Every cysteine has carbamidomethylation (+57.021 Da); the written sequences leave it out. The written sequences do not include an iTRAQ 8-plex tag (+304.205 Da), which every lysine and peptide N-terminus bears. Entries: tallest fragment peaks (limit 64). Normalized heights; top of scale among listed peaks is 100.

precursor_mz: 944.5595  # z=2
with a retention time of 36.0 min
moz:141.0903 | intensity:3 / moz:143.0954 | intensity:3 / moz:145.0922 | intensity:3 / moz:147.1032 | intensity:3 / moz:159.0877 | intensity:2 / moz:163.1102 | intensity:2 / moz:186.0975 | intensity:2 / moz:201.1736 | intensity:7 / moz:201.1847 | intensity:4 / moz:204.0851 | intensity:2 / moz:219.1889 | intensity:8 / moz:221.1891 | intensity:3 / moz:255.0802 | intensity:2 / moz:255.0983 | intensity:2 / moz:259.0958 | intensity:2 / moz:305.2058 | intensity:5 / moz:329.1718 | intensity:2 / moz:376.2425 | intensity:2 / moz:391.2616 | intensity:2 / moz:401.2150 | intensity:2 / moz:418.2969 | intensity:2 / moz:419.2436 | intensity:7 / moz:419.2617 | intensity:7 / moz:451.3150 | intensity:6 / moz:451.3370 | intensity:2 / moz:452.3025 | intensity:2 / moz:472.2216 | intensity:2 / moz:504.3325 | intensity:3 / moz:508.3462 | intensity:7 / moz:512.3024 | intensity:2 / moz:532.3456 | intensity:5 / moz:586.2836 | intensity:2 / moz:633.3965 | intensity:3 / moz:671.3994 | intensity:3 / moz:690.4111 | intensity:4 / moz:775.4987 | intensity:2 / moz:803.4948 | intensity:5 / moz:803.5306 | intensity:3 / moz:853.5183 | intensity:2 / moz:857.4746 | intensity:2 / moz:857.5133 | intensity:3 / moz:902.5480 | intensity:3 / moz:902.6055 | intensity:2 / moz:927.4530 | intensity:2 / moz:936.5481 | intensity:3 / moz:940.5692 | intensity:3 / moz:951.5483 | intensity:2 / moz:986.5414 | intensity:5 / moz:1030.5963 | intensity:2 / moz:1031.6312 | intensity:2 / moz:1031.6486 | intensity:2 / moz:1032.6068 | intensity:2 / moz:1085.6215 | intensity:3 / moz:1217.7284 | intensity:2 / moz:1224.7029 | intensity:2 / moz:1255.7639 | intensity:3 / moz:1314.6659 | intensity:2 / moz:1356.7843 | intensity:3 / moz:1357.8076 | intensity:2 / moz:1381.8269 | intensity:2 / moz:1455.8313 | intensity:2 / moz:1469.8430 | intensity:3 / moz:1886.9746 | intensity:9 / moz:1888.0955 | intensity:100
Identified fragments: y(1) +K = 451.3150, y(2) +G = 508.3462, y(3) +Y = 671.3994, y(4) +W = 857.4746, y(5) +E = 986.5414, y(10) = 1469.8430, b(1) +N = 419.2617, b(2) +I = 532.3456, b(3) +T = 633.3965, b(4) +G = 690.4111, b(5) +L = 803.4948, b(6) +V = 902.5480, a(1) = 391.2616, a(5) = 775.4987, p = 1888.0955
Peptide: NITGLVEWYGK (prob. 99%)
Mods: only the fixed ones | Intensity explained: 54% | Backbone bonds with an ion: 10 of 10 | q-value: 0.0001

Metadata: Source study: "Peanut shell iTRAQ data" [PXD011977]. The sample analysed here came from Arachis hypogaea. Sample conditions: run type: fraction series; material: shell; extract: high-pH reversed-phase peptide fraction; itraq channels: mixed treatment conditions. The protein sample was treated with trypsin for digestion. Data were collected on TripleTOF 5600.